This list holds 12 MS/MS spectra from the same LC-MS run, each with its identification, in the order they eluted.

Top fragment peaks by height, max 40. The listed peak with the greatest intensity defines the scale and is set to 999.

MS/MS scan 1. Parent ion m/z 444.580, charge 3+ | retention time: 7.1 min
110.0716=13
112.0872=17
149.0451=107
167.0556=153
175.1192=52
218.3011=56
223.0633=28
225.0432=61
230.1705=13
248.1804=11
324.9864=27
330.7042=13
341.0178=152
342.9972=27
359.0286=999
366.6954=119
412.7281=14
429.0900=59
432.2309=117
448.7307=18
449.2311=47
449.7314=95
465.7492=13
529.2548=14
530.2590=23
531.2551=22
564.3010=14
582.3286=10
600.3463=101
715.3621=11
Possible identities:
* (+229.16)-RGSSDPTVQR | fairly confident
Monoisotopic mass: 1330.7156 Da
Explained intensity: 14%
Bond coverage: 3 of 9
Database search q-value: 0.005
Stretches of unproven order: R1-D5, P6-T7, V8-Q9
Interpreted peaks: 112.0872 [Imm-R-NH3], 175.1192 [y1], 230.1705 [tag ion], 366.6954 [b5++], 465.7492 [b7++], 582.3286 [y5-H2O], 600.3463 [y5]

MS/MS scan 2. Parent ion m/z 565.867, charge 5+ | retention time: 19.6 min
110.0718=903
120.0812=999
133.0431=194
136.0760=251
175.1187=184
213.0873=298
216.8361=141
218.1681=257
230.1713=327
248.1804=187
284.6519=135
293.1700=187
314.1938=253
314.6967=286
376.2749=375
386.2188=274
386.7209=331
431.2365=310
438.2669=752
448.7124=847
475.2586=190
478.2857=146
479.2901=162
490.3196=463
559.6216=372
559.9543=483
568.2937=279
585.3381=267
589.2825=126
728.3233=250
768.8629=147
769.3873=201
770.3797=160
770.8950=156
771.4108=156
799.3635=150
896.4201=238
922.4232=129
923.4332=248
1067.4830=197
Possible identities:
* (+229.16)-AHFFTQGSAHSDTTPDPAC(+57.02)HAANR | fairly confident
Monoisotopic mass: 2824.2939 Da
Explained intensity: 53%
Bond coverage: 8 of 23
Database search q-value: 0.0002
Stretches of unproven order: A1-H2, F4-D16, A21-N23
Interpreted peaks: 110.0718 [Imm-H], 120.0812 [Imm-F], 133.0431 [Imm-C(cam)], 175.1187 [y1], 213.0873 [internal PD], 230.1713 [tag ion], 284.6519 [y5++], 293.1700 [b3++], 431.2365 [y4], 438.2669 [b2], 448.7124 [y8++], 568.2937 [y5], 585.3381 [b3], 728.3233 [y6], 799.3635 [y7], 896.4201 [y8]

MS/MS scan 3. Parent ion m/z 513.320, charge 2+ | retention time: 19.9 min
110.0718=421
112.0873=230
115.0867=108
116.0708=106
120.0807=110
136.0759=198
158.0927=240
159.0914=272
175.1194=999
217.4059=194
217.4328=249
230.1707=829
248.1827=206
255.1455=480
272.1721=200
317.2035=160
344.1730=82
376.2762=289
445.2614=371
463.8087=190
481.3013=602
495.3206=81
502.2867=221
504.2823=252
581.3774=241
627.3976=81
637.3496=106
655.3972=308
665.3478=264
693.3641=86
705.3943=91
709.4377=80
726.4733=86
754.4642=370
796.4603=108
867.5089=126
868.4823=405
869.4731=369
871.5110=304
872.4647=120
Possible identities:
* (+229.16)-SQPLVPR | confident
Monoisotopic mass: 1024.6232 Da
Explained intensity: 45%
Bond coverage: 5 of 6
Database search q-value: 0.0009
Stretches of unproven order: P3-L4
Interpreted peaks: 112.0873 [Imm-R-NH3], 158.0927 [y1-NH3], 175.1194 [y1], 230.1707 [tag ion], 255.1455 [y2-NH3], 272.1721 [y2], 317.2035 [b1], 445.2614 [b2], 581.3774 [y5], 655.3972 [b4], 709.4377 [y6], 726.4733 [a5], 754.4642 [b5]

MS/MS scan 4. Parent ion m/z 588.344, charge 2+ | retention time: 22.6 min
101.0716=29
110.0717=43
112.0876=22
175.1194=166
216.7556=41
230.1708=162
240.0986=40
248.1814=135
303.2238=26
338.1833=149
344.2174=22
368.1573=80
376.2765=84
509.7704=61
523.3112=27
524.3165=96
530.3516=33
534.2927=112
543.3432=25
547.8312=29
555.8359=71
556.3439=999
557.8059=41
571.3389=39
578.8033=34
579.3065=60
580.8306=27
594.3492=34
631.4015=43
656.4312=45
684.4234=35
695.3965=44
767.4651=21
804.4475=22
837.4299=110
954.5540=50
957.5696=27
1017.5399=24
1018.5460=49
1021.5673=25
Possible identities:
* (+229.16)-NGAVIM(+15.99)AVR | fairly confident
Monoisotopic mass: 1174.6695 Da
Explained intensity: 48%
Bond coverage: 4 of 8
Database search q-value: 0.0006
Stretches of unproven order: G2-V4, M6-V8
Interpreted peaks: 112.0876 [Imm-R-NH3], 175.1194 [y1], 230.1708 [tag ion], 344.2174 [b1], 543.3432 [a4], 556.3439 [p-CH4SO++], 571.3389 [b4], 656.4312 [a5], 684.4234 [b5], 767.4651 [b6-CH4SO]

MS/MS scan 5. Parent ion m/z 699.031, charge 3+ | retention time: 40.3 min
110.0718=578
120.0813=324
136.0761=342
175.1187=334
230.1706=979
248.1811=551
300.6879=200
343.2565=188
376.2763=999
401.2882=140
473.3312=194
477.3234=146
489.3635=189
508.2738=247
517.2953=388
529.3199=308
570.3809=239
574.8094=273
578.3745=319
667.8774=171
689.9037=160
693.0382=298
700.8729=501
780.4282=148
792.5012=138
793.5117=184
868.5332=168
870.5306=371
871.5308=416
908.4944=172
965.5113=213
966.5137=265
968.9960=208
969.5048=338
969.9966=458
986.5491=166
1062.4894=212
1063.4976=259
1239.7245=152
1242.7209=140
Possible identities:
* (+229.16)-SWISEDDFC(+57.02)RPPK(+229.16) | fairly confident
Monoisotopic mass: 2094.0610 Da
Explained intensity: 32%
Bond coverage: 5 of 12
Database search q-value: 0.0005
Stretches of unproven order: S1-D6, F8-R10
Interpreted peaks: 120.0813 [Imm-F], 230.1706 [tag ion], 376.2763 [y1], 473.3312 [y2], 517.2953 [y6++], 570.3809 [y3], 574.8094 [y7++], 1062.4894 [b7], 1063.4976 [b7 13C]

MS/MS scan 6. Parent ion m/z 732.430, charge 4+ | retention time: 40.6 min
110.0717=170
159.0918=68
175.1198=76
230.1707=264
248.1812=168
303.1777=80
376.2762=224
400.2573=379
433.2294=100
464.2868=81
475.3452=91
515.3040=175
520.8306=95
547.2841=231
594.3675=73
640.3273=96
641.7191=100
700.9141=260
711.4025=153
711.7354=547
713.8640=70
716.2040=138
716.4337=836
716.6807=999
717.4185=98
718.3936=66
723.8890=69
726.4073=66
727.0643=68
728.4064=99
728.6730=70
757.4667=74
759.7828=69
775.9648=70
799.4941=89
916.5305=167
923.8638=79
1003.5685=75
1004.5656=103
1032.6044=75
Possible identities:
* (+229.16)-K(+229.16)PDQIFQSYK(+229.16)PGEVM(+15.99)VK(+229.16) | fairly confident
Monoisotopic mass: 2925.6809 Da
Explained intensity: 49%
Bond coverage: 7 of 16
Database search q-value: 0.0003
Stretches of unproven order: K1-D3, Q7-K10, P11-M15
Interpreted peaks: 230.1707 [tag ion], 303.1777 [y3-NH3++], 376.2762 [y1], 400.2573 [b3++], 464.2868 [b4++], 475.3452 [y2], 520.8306 [b5++], 594.3675 [b6++], 641.7191 [b10+++], 716.4337 [p-CH4SO++++], 716.6807 [p-CH4SO++++ 13C], 1004.5656 [y7]

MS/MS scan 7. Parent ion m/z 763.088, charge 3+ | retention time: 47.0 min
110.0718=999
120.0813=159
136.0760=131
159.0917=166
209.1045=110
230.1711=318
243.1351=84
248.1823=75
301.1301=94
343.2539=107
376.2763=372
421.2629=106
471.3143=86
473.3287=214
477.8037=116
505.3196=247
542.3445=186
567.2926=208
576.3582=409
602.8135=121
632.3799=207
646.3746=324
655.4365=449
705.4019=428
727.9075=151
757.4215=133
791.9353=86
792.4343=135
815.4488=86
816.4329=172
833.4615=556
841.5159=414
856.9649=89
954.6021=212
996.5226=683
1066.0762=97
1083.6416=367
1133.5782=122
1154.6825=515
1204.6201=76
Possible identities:
* (+229.16)-LQALWLEAHYQEAEK(+229.16) | confident
Monoisotopic mass: 2286.2414 Da
Explained intensity: 87%
Bond coverage: 13 of 14
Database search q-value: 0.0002
Stretches of unproven order: A3-L4
Interpreted peaks: 110.0718 [Imm-H], 136.0760 [Imm-Y], 159.0917 [Imm-W], 209.1045 [internal AH], 230.1711 [tag ion], 243.1351 [internal LE], 301.1301 [internal HY], 343.2539 [b1], 376.2763 [y1], 471.3143 [b2], 505.3196 [y2], 567.2926 [y7++], 576.3582 [y3], 602.8135 [y8++], 646.3746 [b9++], 655.4365 [b4], 705.4019 [y4], 727.9075 [b10++], 757.4215 [p-NH3+++], 791.9353 [b11++], 792.4343 [b11++ 13C], 815.4488 [y5-H2O], 816.4329 [y5-NH3], 833.4615 [y5], 841.5159 [b5], 954.6021 [b6], 996.5226 [y6], 1083.6416 [b7], 1133.5782 [y7], 1154.6825 [b8], 1204.6201 [y8]

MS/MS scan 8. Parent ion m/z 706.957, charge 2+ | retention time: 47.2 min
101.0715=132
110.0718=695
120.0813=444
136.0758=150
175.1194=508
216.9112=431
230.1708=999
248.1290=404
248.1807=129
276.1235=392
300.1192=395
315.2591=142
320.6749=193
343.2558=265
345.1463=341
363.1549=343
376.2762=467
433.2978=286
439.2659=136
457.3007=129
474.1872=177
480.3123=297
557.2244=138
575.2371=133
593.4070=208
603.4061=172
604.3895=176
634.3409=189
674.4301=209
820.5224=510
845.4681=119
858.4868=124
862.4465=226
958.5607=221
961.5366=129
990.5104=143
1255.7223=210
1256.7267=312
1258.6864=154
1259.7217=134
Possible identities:
* (+229.16)-IHIPFISK(+229.16) | fairly confident
Monoisotopic mass: 1411.8957 Da
Explained intensity: 37%
Bond coverage: 4 of 7
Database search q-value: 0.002
Stretches of unproven order: P4-S7
Interpreted peaks: 110.0718 [Imm-H], 120.0813 [Imm-F], 230.1708 [tag ion], 315.2591 [a1], 343.2558 [b1], 376.2762 [y1], 480.3123 [b2], 593.4070 [b3], 820.5224 [y5]

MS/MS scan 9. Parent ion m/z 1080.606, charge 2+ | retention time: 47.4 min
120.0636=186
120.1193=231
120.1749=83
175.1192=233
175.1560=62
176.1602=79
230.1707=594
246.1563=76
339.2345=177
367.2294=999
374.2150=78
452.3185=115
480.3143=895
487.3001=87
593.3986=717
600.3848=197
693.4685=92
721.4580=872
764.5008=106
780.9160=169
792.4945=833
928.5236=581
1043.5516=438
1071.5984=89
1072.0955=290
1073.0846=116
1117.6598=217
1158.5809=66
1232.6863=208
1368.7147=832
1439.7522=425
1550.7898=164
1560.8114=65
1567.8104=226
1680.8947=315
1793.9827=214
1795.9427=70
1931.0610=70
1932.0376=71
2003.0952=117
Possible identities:
* (+229.16)-HLLQAPLDDAQEILQAR | confident
Monoisotopic mass: 2159.1902 Da
Explained intensity: 89%
Bond coverage: 13 of 16
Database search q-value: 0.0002
Stretches of unproven order: P6-L7, A10-E12
Interpreted peaks: 175.1192 [y1], 230.1707 [tag ion], 246.1563 [y2], 339.2345 [a1], 367.2294 [b1], 374.2150 [y3], 452.3185 [a2], 480.3143 [b2], 487.3001 [y4], 593.3986 [b3], 600.3848 [y5], 721.4580 [b4], 764.5008 [a5], 780.9160 [b12++], 792.4945 [b5], 928.5236 [y8], 1043.5516 [y9], 1071.5984 [p-H2O++], 1072.0955 [p-NH3++], 1117.6598 [b8], 1158.5809 [y10], 1232.6863 [b9], 1368.7147 [y12], 1439.7522 [y13], 1550.7898 [y14-NH3], 1567.8104 [y14], 1680.8947 [y15], 1793.9827 [y16]

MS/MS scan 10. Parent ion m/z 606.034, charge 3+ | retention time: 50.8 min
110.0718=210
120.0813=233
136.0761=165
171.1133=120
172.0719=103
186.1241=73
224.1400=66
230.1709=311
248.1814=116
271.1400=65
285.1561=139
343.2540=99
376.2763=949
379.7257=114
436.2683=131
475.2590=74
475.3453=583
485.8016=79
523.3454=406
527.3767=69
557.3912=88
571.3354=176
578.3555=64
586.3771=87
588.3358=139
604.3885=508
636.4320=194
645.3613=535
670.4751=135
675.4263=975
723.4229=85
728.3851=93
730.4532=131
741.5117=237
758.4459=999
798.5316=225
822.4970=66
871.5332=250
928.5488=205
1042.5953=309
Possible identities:
* (+229.16)-NMLGLLGNVAEVK(+229.16) | confident
Monoisotopic mass: 1815.0694 Da
Explained intensity: 67%
Bond coverage: 11 of 12
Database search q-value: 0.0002
Stretches of unproven order: N1-M2
Interpreted peaks: 171.1133 [internal LG], 172.0719 [internal GN], 230.1709 [tag ion], 271.1400 [internal GNV], 285.1561 [internal LGN], 376.2763 [y1], 475.2590 [b2], 475.3453 [y2], 586.3771 [y3-H2O], 588.3358 [b3], 604.3885 [y3], 645.3613 [b4], 675.4263 [y4], 730.4532 [a5], 758.4459 [b5], 871.5332 [b6], 928.5488 [b7], 1042.5953 [b8]

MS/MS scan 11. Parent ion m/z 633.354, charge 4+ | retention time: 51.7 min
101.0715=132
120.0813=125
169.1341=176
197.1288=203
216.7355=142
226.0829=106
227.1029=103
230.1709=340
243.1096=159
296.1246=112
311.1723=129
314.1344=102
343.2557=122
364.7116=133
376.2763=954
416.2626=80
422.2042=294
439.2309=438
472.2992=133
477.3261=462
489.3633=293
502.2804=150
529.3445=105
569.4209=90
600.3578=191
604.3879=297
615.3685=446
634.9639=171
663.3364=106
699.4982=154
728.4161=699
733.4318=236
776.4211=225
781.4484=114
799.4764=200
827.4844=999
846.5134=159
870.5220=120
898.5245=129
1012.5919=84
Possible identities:
* (+229.16)-GQSLPSVMGSVPESVLEDIK(+229.16) | fairly confident
Monoisotopic mass: 2529.3766 Da
Explained intensity: 38%
Bond coverage: 8 of 19
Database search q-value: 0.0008
Stretches of unproven order: G1-S3, P5-V7, M8-V15
Interpreted peaks: 101.0715 [Imm-Q], 230.1709 [tag ion], 296.1246 [internal PES-H2O], 314.1344 [internal PES], 376.2763 [y1], 489.3633 [y2], 502.2804 [b3], 604.3879 [y3], 615.3685 [b4], 733.4318 [y4], 781.4484 [b6-H2O], 846.5134 [y5], 870.5220 [a7], 898.5245 [b7]

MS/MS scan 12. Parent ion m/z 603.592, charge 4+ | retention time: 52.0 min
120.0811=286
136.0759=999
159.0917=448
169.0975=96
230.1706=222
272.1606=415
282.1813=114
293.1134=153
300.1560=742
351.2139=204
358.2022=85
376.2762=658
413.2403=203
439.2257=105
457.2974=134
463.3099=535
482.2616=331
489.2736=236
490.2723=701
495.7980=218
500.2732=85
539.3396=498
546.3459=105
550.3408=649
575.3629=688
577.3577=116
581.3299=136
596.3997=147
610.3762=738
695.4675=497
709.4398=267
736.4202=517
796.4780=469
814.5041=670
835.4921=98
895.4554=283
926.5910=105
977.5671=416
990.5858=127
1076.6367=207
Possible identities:
* (+229.16)-YAIC(+57.02)SALAASALPALVM(+15.99)SK(+229.16) | fairly confident
Monoisotopic mass: 2410.3370 Da
Explained intensity: 28%
Bond coverage: 5 of 18
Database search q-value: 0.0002
Stretches of unproven order: Y1-I3, C4-A6, L7-L12, P13-M17
Interpreted peaks: 136.0759 [Imm-Y], 230.1706 [tag ion], 272.1606 [internal SAL], 282.1813 [internal ALP], 376.2762 [y1], 463.3099 [y2], 495.7980 [y7++], 546.3459 [y3-CH4SO], 577.3577 [b3], 895.4554 [b6], 926.5910 [y7-CH4SO], 990.5858 [y7]

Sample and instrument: organism=Rattus norvegicus. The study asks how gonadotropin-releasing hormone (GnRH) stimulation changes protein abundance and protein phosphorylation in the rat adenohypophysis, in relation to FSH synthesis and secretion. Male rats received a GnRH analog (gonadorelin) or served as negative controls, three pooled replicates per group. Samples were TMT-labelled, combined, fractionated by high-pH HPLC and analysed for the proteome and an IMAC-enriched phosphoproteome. Enzymatic digestion was performed using trypsin. Peptides were fragmented with HCD and the spectra were recorded on Q Exactive HF.